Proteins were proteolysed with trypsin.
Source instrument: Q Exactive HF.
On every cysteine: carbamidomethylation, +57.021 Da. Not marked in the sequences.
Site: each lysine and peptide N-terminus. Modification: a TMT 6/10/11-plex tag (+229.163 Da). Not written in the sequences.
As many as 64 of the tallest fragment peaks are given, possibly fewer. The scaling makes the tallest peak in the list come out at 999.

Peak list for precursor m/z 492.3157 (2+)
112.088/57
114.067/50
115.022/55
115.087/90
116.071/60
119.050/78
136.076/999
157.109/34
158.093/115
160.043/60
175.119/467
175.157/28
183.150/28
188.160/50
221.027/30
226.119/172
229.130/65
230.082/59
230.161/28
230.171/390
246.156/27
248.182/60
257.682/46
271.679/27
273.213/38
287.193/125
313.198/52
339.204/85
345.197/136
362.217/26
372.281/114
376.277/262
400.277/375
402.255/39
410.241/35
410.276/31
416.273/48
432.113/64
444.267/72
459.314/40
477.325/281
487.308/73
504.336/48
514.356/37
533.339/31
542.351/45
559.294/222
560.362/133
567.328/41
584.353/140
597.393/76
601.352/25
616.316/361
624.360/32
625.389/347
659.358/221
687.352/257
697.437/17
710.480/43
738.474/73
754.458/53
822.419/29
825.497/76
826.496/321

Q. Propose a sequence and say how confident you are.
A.
* GLPQIAR: confident, 99%

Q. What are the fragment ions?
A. 112.09 R-NH3 immonium, 157.11 y1-H2O, 158.09 y1-NH3, 175.12 y1, 229.13 y2-NH3, 230.17 whole tag, 246.16 y2, 287.19 b1, 339.20 int(LPQ), 372.28 a2, 400.28 b2, 410.24 int(PQIA), 567.33 y5-NH3, 584.35 y5, 597.39 a4, 625.39 b4, 697.44 y6, 710.48 a5, 738.47 b5

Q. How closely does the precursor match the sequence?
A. Expected m/z 492.3136; deviation +4.3 ppm.

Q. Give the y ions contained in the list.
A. y1, y2, y5 and y6.

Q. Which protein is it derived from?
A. Plakophilin-1 (Pkp1, P97350), residues 576 to 582.

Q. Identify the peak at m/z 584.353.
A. The peak at m/z 584.353 is the ion y5, which here means the last 5 residues (PQIAR), charge 1+.